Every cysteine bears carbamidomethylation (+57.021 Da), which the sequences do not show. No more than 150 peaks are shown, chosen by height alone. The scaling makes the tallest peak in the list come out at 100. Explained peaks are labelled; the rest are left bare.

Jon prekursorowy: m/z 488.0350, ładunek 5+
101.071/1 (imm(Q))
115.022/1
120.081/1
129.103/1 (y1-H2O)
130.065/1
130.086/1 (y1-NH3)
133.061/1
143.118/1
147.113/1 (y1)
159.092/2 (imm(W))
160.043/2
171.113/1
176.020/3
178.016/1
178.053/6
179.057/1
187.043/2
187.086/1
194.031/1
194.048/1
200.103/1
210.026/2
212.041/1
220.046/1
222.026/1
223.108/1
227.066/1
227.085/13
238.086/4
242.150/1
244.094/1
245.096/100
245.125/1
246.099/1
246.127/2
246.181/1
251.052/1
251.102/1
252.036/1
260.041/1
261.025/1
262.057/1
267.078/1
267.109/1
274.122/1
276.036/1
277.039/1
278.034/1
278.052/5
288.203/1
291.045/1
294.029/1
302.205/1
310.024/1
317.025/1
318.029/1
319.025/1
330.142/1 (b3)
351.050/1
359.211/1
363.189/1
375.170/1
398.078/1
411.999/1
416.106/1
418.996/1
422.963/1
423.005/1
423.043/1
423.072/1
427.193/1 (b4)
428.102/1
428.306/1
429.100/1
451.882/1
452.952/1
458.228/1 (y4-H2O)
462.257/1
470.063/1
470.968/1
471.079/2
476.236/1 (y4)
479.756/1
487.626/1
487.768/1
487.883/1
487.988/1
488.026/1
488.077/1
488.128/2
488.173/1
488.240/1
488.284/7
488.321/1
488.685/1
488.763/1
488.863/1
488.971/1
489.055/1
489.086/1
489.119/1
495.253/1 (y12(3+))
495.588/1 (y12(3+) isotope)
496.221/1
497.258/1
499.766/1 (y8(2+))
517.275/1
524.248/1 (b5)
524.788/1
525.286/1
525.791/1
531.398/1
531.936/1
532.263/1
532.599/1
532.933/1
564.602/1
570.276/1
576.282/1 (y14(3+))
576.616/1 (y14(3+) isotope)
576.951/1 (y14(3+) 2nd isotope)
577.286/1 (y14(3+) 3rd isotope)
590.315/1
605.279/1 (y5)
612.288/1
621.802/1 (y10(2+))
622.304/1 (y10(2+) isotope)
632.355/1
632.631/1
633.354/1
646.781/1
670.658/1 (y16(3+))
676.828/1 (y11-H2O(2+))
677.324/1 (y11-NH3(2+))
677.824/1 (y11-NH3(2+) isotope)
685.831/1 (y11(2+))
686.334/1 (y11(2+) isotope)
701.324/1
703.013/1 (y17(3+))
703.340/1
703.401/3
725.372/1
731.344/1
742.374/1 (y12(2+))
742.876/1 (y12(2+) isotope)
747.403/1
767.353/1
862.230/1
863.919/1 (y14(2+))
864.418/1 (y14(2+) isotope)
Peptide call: NSQPPWDQIQEDKKHEEAEK
Conf.: 60%
Next best: something unlisted (confidence 40%)
Measured neutral mass: 2435.139 Da

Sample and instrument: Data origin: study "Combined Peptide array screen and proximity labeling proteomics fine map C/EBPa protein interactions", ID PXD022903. Taxonomy: Homo sapiens. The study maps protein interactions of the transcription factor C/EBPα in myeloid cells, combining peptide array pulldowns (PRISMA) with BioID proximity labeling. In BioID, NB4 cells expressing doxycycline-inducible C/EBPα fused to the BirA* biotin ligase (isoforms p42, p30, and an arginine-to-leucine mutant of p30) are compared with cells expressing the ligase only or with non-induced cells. Sample details: strain: NB4; material: cells; extract: neutravidin pulldown of biotinylated proteins; method: BioID, label-free DDA, Q Exactive HF-X. The digest was prepared with trypsin. Fragmentation = HCD.